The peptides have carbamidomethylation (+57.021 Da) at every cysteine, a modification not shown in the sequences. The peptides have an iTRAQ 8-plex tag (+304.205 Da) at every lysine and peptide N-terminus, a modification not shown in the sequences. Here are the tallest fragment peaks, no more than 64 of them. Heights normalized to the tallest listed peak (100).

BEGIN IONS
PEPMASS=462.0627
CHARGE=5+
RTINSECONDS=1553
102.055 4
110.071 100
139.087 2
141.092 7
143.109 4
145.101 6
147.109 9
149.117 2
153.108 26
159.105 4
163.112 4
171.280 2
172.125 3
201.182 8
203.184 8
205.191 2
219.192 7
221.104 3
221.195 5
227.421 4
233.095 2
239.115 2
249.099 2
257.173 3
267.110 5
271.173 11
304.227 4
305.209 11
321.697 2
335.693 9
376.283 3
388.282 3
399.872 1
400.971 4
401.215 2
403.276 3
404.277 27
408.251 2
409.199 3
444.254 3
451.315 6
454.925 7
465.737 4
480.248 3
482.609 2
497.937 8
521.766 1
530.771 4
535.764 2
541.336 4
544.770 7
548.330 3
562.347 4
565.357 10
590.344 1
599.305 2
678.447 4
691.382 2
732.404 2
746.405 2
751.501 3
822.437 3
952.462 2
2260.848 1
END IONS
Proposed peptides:
1) VHEMEKEHLNK (0.99)
Molecular formula: C80[13C]21H168N27[15N]3O28S | Calculated mass: 2305.2981 Da | Precursor error: -9.1 ppm | Backbone bonds with an ion: 10 of 10
Explained peaks: {"102.055": "imm E", "110.071": "imm H", "239.115": "int. HE-CO", "249.099": "int. HE-H2O", "267.110": "int. HE", "271.173": "b2 2+", "305.209": "cleaved tag", "335.693": "b3 2+", "376.283": "a1", "401.215": "b4 2+", "404.277": "b1", "408.251": "y4 2+", "451.315": "y1", "454.925": "b6 3+", "465.737": "b5 2+", "497.937": "b7 3+", "541.336": "b2", "548.330": "y2-NH3", "562.347": "int. EK", "565.357": "y2", "678.447": "y3", "746.405": "b7 2+"}

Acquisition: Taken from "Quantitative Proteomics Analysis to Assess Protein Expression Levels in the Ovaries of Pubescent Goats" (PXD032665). Material from Capra hircus was analysed. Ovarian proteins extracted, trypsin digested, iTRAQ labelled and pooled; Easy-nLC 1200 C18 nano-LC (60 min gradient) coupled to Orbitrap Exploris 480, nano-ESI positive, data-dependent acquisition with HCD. The digesting enzyme was trypsin.